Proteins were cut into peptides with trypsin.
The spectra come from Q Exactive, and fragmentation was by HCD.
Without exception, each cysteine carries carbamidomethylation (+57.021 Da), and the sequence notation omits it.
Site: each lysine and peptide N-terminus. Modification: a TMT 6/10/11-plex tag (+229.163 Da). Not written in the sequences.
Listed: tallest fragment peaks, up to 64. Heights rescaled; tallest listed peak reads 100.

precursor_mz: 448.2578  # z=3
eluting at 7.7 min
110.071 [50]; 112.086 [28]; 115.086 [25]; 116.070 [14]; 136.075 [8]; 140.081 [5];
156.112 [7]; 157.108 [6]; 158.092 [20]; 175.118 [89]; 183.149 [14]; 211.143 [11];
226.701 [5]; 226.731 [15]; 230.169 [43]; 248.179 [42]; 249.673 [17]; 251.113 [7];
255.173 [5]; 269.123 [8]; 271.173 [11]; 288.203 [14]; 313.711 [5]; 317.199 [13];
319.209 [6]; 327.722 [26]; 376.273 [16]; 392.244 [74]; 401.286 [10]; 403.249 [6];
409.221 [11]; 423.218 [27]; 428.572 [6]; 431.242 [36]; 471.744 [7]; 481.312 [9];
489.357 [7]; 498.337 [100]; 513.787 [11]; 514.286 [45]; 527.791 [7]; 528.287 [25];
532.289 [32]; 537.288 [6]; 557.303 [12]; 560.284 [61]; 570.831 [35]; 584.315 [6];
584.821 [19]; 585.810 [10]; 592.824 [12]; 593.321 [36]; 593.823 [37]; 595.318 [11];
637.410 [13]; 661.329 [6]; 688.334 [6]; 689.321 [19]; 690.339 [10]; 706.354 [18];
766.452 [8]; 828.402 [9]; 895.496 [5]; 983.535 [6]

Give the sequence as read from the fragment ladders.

From precursor m/z 448.2578 and charge 3+, the neutral mass comes to 1341.752 Da.

The y-ion series, read from the C-terminus, with a start of 19.018 (water plus a proton):
y1 175.118: +156.100 = R
y2 288.203: +113.085 = L/I
y3 401.286: +113.083 = L/I
y4 498.337: +97.051 = P
Whole peptide (MH+) minus the last y ion: 844.42 = a gap that this step does not resolve

Starting from a proton (1.007), the b series reads from the N-terminus:
b1 317.199: +316.192 = S with the terminal +229.16
b2 431.242: +114.043 = N
b3 560.284: +129.042 = E
b4 689.321: +129.037 = E

Joining the ladders at b 689.321 and y 498.337: 156.11 = R

Answer: the peptide is SNEERPILR, with calculated mass 1341.757 Da. The masses do not tell L from I, so that choice is not read from the ladders.

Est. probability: 0.99
Peaks accounted for: imm. R-NH3 (112.086) | y1-H2O (157.108) | y1-NH3 (158.092) | y1 (175.118) | int. PI-CO (183.149) | int. PI (211.143) | whole tag (230.169) | y4++ (249.673) | y2-NH3 (271.173) | y2 (288.203) | b1 (317.199) | y5-NH3++ (319.209) | y5++ (327.722) | y6++ (392.244) | y3 (401.286) | a2 (403.249) | b5++ (423.218) | b2 (431.242) | b6++ (471.744) | y4-NH3 (481.312) | y4 (498.337) | y8++ (513.787) | b7++ (528.287) | a3 (532.289) | b3 (560.284) | b8++ (584.821) | y5-NH3 (637.410) | a4 (661.329) | b4 (689.321) | y6-NH3 (766.452) | b5-NH3 (828.402) | y7-NH3 (895.496)